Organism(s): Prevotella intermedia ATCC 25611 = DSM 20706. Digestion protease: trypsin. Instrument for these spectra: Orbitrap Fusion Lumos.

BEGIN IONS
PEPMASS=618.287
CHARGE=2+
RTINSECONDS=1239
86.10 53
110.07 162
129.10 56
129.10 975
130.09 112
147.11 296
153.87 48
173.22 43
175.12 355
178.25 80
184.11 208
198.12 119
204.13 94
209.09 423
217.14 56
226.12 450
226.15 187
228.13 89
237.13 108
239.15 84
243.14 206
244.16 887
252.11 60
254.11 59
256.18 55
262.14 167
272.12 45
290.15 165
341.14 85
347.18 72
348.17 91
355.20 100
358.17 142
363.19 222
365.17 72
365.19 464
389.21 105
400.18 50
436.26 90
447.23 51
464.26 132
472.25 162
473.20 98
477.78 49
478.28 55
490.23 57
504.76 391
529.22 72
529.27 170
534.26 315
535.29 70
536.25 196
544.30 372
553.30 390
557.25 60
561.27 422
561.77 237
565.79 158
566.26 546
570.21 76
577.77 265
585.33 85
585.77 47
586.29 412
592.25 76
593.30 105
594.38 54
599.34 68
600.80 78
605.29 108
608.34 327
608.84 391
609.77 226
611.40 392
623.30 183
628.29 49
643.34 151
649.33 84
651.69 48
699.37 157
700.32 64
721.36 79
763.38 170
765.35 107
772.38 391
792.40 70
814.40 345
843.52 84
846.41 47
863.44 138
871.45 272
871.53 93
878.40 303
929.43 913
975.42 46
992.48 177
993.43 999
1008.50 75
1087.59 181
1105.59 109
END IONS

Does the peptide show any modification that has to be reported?
Yes, the peptide is modified: oxidation on M7.

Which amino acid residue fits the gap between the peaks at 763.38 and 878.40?
The residue mass of aspartate (D) is 115.03, which matches the gap of 115.02.

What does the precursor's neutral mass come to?
1234.559 Da; that is (m/z − 1.00728) times 2.

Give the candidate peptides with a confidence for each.
NKDDNIM(+15.99)VDR
Confidence: confident, 99%

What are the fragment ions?
175.12 -> y1 | 290.15 -> y2 | 389.21 -> y3 | 536.25 -> y4 | 649.33 -> y5 | 763.38 -> y6 | 878.40 -> y7 | 993.43 -> y8 | 561.27 -> y9++ | 243.14 -> b2 | 358.17 -> b3 | 473.20 -> b4 | 700.32 -> b6 | 472.25 -> y4-CH4SO | 585.33 -> y5-CH4SO | 699.37 -> y6-CH4SO | 814.40 -> y7-CH4SO | 929.43 -> y8-CH4SO | 975.42 -> y8-H2O | 529.27 -> y9-CH4SO++ | 226.12 -> b2-NH3 | 341.14 -> b3-NH3 | 570.21 -> b5-NH3 | 586.29 -> p-CH4SO++ | 609.77 -> p-NH3++ | 86.10 -> immonium L/I

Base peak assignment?
The annotation at m/z 993.43 is y8, which stands for the last 8 residues (DDNIMVDR), charge 1+.

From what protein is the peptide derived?
TonB-dependent receptor (CTM58_08615, A0A2M8TW07), residues 211 to 220; the same sequence is also encoded elsewhere (other genes: 12).